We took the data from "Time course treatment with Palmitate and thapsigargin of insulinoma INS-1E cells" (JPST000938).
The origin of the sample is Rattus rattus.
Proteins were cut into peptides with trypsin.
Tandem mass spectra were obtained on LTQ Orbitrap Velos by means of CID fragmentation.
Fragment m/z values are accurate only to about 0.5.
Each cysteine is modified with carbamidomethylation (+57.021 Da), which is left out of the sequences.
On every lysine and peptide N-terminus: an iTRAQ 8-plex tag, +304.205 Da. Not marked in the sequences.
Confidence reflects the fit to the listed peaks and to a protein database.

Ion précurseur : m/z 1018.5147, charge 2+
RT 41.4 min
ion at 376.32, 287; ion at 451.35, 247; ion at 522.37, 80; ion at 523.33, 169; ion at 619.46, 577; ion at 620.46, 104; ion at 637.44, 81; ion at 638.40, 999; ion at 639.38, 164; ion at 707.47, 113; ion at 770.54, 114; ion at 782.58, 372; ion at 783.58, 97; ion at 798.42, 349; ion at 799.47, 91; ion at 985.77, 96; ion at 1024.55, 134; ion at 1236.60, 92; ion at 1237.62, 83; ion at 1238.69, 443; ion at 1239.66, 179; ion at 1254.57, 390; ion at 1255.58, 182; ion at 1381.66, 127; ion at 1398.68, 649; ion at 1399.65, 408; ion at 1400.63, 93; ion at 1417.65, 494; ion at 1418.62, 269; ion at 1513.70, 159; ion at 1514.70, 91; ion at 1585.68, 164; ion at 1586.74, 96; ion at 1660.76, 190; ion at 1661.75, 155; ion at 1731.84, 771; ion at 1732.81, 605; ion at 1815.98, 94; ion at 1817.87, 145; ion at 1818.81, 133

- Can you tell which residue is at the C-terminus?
  K (lysine).

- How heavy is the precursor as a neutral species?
  2035.015 Da, the result of (m/z minus 1.00728) times 2.

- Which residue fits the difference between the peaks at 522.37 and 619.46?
  gap=97.09; residue=proline (P); residue mass=97.05

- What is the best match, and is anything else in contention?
  AFDCPETEYPAK
Posterior probability: 99%

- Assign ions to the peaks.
  b1 376.32; y1 451.35; y2 522.37; b2 523.33; y3 619.46; b3 638.40; b3 iso1 639.38; a4 770.54; y4 782.58; y4 iso1 783.58; b4 798.42; b4 iso1 799.47; b6 1024.55; b8-H2O 1236.60; b8-H2O iso1 1237.62; y8 1238.69; y8 iso1 1239.66; b8 1254.57; b8 iso1 1255.58; y9-NH3 1381.66; y9 1398.68; y9 iso1 1399.65; b9 1417.65; b9 iso1 1418.62; y10 1513.70; b11 1585.68; b11 iso1 1586.74; y11 1660.76; y11 iso1 1661.75

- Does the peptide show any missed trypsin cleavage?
  Count: 0.

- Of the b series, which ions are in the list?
  b1, b2, b3, b4, b6, b8, b9 and b11.